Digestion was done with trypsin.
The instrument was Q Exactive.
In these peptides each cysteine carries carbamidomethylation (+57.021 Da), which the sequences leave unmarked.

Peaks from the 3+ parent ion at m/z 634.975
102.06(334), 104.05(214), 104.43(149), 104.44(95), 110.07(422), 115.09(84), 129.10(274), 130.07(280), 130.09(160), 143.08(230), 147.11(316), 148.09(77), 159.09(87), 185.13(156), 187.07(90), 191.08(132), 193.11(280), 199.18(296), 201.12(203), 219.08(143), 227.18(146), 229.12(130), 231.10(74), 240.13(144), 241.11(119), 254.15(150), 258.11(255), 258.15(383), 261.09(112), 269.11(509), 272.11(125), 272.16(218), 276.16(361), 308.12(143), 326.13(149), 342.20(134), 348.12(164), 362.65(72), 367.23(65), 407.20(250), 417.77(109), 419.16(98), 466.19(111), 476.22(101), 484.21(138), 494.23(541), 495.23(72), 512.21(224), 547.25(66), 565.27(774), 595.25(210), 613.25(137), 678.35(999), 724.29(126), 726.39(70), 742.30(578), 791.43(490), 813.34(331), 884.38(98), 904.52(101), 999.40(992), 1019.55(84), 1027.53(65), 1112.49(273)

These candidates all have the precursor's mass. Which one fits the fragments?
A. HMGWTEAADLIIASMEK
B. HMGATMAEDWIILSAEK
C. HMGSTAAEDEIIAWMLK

Select A (HMGWTEAADLIIASMEK). The matched b and y ions number 18 for A, 4 for B and 3 for C.

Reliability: 99%
Interpreted peaks: immonium E 102.06; immonium M 104.05; immonium H 110.07; int AA-CO 115.09; y1-H2O 129.10; y1-NH3 130.09; int AA 143.08; y1 147.11; immonium W 159.09; int IA 185.13; int AD 187.07; int SM-CO 191.08; int LI-CO 199.18; int DL-CO 201.12; int SM 219.08; int LI 227.18; int DL 229.12; int TE 231.10; a2 241.11; int IAS-H2O 254.15; int AAD 258.11; y2-H2O 258.15; int ME 261.09; b2 269.11; int IAS 272.16; y2 276.16; b3-H2O 308.12; b3 326.13; int DLI 342.20; int SME 348.12; b6-H2O 2+ 362.65; y3 407.20; int ASME 419.16; y4-H2O 476.22; a4 484.21; y4 494.23; b4 512.21; y5-H2O 547.25; y5 565.27; b5-H2O 595.25; b5 613.25; y6 678.35; b6-H2O 724.29; b6 742.30; y7 791.43; b7 813.34; b8 884.38; y8 904.52; b9 999.40; y9 1019.55; b10 1112.49